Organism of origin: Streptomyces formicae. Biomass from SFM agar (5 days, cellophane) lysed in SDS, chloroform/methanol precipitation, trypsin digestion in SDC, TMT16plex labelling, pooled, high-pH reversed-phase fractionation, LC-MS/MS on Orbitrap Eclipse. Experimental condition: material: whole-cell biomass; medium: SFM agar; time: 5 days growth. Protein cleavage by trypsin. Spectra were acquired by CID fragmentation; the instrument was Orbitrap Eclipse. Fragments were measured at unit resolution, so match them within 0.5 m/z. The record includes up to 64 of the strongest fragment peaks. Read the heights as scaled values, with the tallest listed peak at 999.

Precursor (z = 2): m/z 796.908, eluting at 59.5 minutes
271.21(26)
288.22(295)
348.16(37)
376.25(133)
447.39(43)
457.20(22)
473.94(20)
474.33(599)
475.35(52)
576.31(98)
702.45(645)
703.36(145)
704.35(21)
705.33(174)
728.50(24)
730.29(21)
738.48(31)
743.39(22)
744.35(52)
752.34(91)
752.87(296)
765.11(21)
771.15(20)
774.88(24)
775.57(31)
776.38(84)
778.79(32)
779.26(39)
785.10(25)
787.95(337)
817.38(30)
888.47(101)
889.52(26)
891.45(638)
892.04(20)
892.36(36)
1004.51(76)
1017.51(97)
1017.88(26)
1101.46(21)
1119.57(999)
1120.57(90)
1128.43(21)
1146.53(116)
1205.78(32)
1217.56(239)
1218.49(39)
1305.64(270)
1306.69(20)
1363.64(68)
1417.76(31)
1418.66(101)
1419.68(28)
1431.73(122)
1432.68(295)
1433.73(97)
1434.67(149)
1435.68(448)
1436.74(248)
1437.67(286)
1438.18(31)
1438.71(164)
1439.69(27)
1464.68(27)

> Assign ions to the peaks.
y2-NH3 = 271.21 | y2 = 288.22 | a1 = 348.16 | b1 = 376.25 | b2 = 447.39 | y4-NH3 = 457.20 | y4 = 474.33 | y4 13C = 475.35 | b3 = 576.31 | y6 = 702.45 | y6 13C = 703.36 | b4 = 705.33 | b5 = 776.38 | prec-H2O^2 = 787.95 | y7 = 817.38 | y8 = 888.47 | y8 13C = 889.52 | b6 = 891.45 | b7 = 1004.51 | y9 = 1017.51 | b8-H2O = 1101.46 | b8 = 1119.57 | b8 13C = 1120.57 | y10-H2O = 1128.43 | y10 = 1146.53 | y11 = 1217.56 | y11 13C = 1218.49 | b10 = 1305.64 | b10 13C = 1306.69 | b11 = 1418.66 | b11 13C = 1419.68

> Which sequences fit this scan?
  [TMTpro]-AAEEADLDGELR: 99%

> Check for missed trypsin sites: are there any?
Missed sites: 0.